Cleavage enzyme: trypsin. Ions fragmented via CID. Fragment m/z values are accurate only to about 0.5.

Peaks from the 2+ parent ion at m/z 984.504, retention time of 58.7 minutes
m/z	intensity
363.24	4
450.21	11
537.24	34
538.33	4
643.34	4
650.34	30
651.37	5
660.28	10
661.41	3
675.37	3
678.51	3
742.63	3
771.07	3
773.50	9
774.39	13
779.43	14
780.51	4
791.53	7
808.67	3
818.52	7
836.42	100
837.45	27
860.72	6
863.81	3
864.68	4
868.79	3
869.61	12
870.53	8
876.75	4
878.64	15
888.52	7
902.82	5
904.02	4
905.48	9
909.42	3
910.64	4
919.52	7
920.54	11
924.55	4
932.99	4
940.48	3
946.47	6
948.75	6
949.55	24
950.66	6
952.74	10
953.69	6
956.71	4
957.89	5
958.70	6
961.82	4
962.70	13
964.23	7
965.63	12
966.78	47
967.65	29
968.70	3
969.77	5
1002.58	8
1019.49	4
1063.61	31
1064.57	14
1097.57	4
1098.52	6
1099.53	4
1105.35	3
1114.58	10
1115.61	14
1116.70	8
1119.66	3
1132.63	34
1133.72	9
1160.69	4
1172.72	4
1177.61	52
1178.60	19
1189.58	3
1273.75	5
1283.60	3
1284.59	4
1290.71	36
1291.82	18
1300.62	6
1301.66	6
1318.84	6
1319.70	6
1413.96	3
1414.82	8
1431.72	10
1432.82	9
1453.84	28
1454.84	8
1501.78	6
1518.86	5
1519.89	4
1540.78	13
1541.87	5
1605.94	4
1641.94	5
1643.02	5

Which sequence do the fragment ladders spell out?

The uncharged mass of the precursor at m/z 984.504 (2+) is 1966.993 Da.

For the y series, read from the C-terminus and start from water plus a proton (19.018):
y ion 363.24: +344.22 = a gap of unknown composition
y ion 450.21: +86.97 = S
y ion 537.24: +87.03 = S
y ion 650.34: +113.10 = L/I
y ion 779.43: +129.09 = E
y ion 836.42: +56.99 = G
y ion 949.55: +113.13 = L/I
y ion 1063.61: +114.06 = N
y ion 1177.61: +114.00 = N
y ion 1290.71: +113.10 = L/I
y ion 1453.84: +163.13 = Y
y ion 1540.78: +86.94 = S
y ion 1641.94: +101.16 = T
Spacing between the final y ion and MH+: 326.06 = maybe Y + Y

b ladder (N-terminus first), start = proton (1.007):
b ion 678.51: +677.50 = a gap of unknown composition
b ion 791.53: +113.02 = L/I
b ion 905.48: +113.95 = N
b ion 1019.49: +114.01 = N
b ion 1132.63: +113.14 = L/I
b ion 1189.58: +56.95 = G
b ion 1318.84: +129.26 = E
b ion 1431.72: +112.88 = L/I
b ion 1518.86: +87.14 = S
b ion 1605.94: +87.08 = S
Step from the final b ion to the whole peptide (MH+ - H2O): 344.05 = a gap of unknown composition

What the steps support is <gap 326.06>TSYLNNLGELSS<gap 344.22>; they leave the rest open. I and L are not distinguished.

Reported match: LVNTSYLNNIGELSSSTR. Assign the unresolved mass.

326.06 = LVN (calculated 326.195)
344.22 = STR (calculated 344.181)
Total: 1966.996 Da calculated, 1966.993 Da from the precursor.

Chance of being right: 99%
Peaks accounted for:
  363.24 y3
  450.21 y4
  537.24 y5
  538.33 y5 isotope
  650.34 y6
  651.37 y6 isotope
  660.28 b6-H2O
  678.51 b6
  773.50 b7-H2O
  774.39 b7-NH3
  779.43 y7
  780.51 y7 isotope
  791.53 b7
  818.52 y8-H2O
  836.42 y8
  837.45 y8 isotope
  869.61 y16-H2O++
  878.64 y16++
  888.52 b8-NH3
  905.48 b8
  949.55 y9
  950.66 y9 isotope
  1002.58 b9-NH3
  1019.49 b9
  1063.61 y10
  1064.57 y10 isotope
  1114.58 b10-H2O
  1115.61 b10-NH3
  1116.70 b10-NH3 isotope
  1132.63 b10
  1133.72 b10 isotope
  1172.72 b11-NH3
  1177.61 y11
  1178.60 y11 isotope
  1189.58 b11
  1273.75 y12-NH3
  1290.71 y12
  1291.82 y12 isotope
  1300.62 b12-H2O
  1301.66 b12-NH3
  1318.84 b12
  1319.70 b12 isotope
  1414.82 b13-NH3
  1431.72 b13
  1432.82 b13 isotope
  1453.84 y13
  1454.84 y13 isotope
  1501.78 b14-NH3
  1518.86 b14
  1519.89 b14 isotope
  1540.78 y14
  1541.87 y14 isotope
  1605.94 b15
  1641.94 y15
  1643.02 y15 isotope